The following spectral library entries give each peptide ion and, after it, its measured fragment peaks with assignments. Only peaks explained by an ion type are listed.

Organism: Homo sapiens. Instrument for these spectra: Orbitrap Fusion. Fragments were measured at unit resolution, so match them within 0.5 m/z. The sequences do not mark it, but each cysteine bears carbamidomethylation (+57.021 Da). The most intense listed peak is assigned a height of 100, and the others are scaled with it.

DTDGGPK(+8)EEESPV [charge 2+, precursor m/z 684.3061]
189.01|6 (a2) / 199.06|6 (b2-H2O)
215.08|100 (y2) / 217.08|5 (b2)
302.15|8 (y3) / 314.07|3 (b3-H2O)
446.12|3 (b5) / 790.31|5 (b8-H2O)
919.38|3 (b9-H2O) / 937.30|8 (b9)
938.35|4 (b9+i) / 1066.35|6 (b10)
1067.31|4 (b10+i) / 1135.40|8 (b11-H2O)
1153.38|8 (b11) / 1154.42|6 (b11+i)
Match probability: 99%

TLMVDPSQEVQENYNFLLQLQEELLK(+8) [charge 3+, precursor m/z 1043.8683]
187.15|41 (a2) / 215.11|55 (b2)
268.21|14 (y2) / 318.17|100 (a3)
346.15|49 (b3) / 381.30|15 (y3)
445.27|18 (b4) / 510.33|14 (y4)
560.24|19 (b5) / 639.39|18 (y5)
767.45|20 (y6) / 880.54|32 (y7)
881.51|23 (y7+i) / 991.54|24 (y8-NH3)
1008.59|38 (y8) / 1009.57|26 (y8+i)
1100.50|21 (b10) / 1121.66|46 (y9)
1122.64|36 (y9+i) / 1234.68|26 (y10)
1235.63|23 (y10+i)
Match probability: 99%

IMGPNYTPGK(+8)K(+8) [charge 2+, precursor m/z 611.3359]
136.10|42 (imm. Y) / 137.11|61 (y1-H2O)
155.11|29 (y1) / 217.14|89 (a2)
245.08|18 (b2) / 291.19|36 (y2)
348.26|11 (y3) / 445.34|100 (y4)
446.29|11 (y4+i) / 460.66|43 (y8(2+))
489.29|43 (y9(2+)) / 496.15|10 (b5-NH3)
546.34|35 (y5) / 554.82|22 (y10(2+))
709.44|24 (y6) / 710.40|11 (y6+i)
823.39|32 (y7) / 824.35|11 (y7+i)
920.46|21 (y8) / 960.52|10 (y9-NH3)
977.49|91 (y9) / 978.45|40 (y9+i)
1108.49|23 (y10) / 1109.50|11 (y10+i)
Match probability: 99%

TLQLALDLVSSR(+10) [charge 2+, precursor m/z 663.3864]
185.13|33 (y1) / 187.16|98 (a2)
197.14|12 (b2-H2O) / 215.18|35 (b2)
341.11|8 (y3-H2O) / 343.19|35 (b3)
359.15|17 (y3) / 456.28|9 (b4)
458.25|17 (y4) / 571.35|58 (y5)
572.36|11 (y5+i) / 686.40|46 (y6)
687.37|14 (y6+i) / 799.45|61 (y7)
800.42|21 (y7+i) / 870.49|100 (y8)
871.47|42 (y8+i) / 983.52|73 (y9)
984.50|43 (y9+i) / 1093.55|6 (y10-H2O)
1094.57|18 (y10-NH3) / 1095.57|8 (y10-NH3+i)
1111.58|39 (y10) / 1112.57|26 (y10+i)
Match probability: 99%

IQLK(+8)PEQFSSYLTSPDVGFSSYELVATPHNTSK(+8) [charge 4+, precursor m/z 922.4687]
242.13|50 (y2 or b2) / 355.20|36 (b3)
457.21|25 (y4) / 594.29|22 (y5)
673.32|18 (y6-H2O) / 691.34|100 (y6)
692.34|41 (y6+i) / 792.38|36 (y7)
793.41|19 (y7+i) / 845.43|22 (b7 or y8-H2O)
863.43|59 (y8) / 864.44|40 (y8+i)
962.45|36 (y9) / 963.39|17 (y9+i)
1029.16|51 (y19(2+)) / 1072.76|17 (y20(2+))
1075.59|24 (y10) / 1076.57|14 (y10+i)
1166.60|17 (b10) / 1167.54|15 (b10+i)
1204.60|15 (y11) / 1329.68|12 (b11)
1330.60|12 (b11+i) / 1367.65|17 (y12)
1745.71|11 (y16) / 1746.64|15 (y16+i)
Match probability: 99%